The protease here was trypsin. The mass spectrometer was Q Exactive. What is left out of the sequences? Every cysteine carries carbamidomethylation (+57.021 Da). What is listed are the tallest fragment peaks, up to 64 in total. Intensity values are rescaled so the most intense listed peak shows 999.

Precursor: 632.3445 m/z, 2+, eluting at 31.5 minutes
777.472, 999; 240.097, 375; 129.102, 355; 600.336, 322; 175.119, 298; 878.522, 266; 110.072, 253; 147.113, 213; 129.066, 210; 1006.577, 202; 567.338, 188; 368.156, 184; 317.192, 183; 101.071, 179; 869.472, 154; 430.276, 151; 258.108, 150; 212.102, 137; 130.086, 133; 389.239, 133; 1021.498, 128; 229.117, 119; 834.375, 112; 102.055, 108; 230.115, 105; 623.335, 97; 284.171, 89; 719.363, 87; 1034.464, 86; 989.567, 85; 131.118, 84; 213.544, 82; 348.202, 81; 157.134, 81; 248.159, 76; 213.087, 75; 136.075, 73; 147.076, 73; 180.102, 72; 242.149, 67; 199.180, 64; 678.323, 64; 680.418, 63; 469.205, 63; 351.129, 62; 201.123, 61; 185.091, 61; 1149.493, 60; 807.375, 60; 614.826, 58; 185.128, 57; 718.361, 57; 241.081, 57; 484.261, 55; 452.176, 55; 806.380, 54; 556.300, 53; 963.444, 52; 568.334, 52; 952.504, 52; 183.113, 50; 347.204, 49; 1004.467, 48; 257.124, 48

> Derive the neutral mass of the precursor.
1262.674 Da; that is (m/z − 1.00728) times 2.

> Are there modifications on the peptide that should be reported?
No modifications to list.

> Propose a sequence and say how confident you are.
* EQQTPLHIAAR (confidence 99%)

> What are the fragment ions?
101.071 is imm Q | 102.055 is a1 | 110.072 is imm H | 157.134 is internal IA-CO | 175.119 is y1 | 185.128 is internal IA | 230.115 is a2 | 240.097 is b2-H2O | 241.081 is b2-NH3 | 257.124 is internal QQ | 258.108 is b2 | 284.171 is y5^2 | 317.192 is y3 | 348.202 is internal PLH | 368.156 is b3-H2O | 389.239 is y7^2 | 430.276 is y4 | 469.205 is b4-H2O | 567.338 is y5 | 623.335 is precursor-H2O^2 | 680.418 is y6 | 777.472 is y7 | 878.522 is y8 | 1006.577 is y9